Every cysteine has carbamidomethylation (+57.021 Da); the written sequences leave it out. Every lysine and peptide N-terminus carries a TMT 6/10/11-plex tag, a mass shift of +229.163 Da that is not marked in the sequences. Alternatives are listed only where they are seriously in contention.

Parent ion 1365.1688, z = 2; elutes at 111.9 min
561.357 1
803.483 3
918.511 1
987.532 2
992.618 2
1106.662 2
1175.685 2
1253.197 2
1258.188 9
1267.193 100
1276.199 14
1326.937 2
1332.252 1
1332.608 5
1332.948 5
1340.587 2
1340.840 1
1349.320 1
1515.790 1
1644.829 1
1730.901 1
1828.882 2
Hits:
* IYKENS(ph)EIES(ph)DIEANK	90%
Modifications: phosphorylation on S6 and phosphorylation on S10 | Mass error: +0.5 ppm | Stretches of unproven order: I1-E4, S6-I8, I12-E13, A14-K16
Ion assignments: 561.36: y3, 803.48: y5, 918.51: y6, 987.53: y7-H3PO4, 992.62: b4, 1106.66: b5, 1175.69: b6-H3PO4, 1515.79: b8, 1644.83: b9, 1828.88: b11-H3PO4

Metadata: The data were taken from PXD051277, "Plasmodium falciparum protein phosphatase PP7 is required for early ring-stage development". Derived from Plasmodium falciparum 3D7. Sample conditions: strain: 3D7 DiCre PP7-HA:loxP; material: schizonts (saponin-lysed parasite pellet); medium: RPMI 1640 with Albumax II in human erythrocytes; extract: SMOAC phosphopeptide enrichment, basic reversed-phase fractionation; tmt channels: vehicle (DMSO) vs rapamycin-induced PP7 disruption, 5 each; fraction: fraction 4. Proteolysis was carried out with trypsin. The instrument in this experiment was Orbitrap Eclipse; ions were fragmented by CID.